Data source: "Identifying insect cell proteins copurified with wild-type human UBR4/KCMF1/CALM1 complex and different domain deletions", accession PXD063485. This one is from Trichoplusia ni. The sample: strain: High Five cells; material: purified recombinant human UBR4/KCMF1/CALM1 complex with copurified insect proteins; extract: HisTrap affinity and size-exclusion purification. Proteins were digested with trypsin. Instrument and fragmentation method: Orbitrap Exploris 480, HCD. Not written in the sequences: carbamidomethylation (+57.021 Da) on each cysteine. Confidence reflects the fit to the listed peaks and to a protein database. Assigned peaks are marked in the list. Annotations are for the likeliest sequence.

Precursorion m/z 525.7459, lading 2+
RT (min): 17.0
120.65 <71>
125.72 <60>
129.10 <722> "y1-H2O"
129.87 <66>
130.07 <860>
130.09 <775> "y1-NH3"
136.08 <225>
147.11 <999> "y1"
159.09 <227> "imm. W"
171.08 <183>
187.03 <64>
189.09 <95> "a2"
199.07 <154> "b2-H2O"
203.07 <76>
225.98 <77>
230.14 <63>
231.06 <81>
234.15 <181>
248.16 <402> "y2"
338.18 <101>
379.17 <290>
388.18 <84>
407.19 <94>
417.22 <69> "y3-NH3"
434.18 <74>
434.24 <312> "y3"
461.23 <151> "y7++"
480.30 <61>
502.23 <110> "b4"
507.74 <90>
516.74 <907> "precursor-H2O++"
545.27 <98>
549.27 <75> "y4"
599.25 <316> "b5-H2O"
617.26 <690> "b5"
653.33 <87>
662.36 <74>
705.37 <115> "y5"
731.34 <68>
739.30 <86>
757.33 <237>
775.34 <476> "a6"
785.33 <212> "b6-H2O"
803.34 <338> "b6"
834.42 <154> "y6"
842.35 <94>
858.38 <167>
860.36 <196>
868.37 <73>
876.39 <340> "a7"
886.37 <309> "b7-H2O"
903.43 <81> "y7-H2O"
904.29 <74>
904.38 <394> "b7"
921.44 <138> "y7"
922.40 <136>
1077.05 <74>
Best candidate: ESERDWTK
Match confidence: 99%
Modified residues: none
Calculated mass: 1049.4778 Da
Explained intensity: 67%
Cleavages seen: 7 of 7
From protein: Protein SEC13 homolog (LOC113505023, A0A7E5WRE9)
Protein's organism: Trichoplusia ni
Order not shown by the fragments: none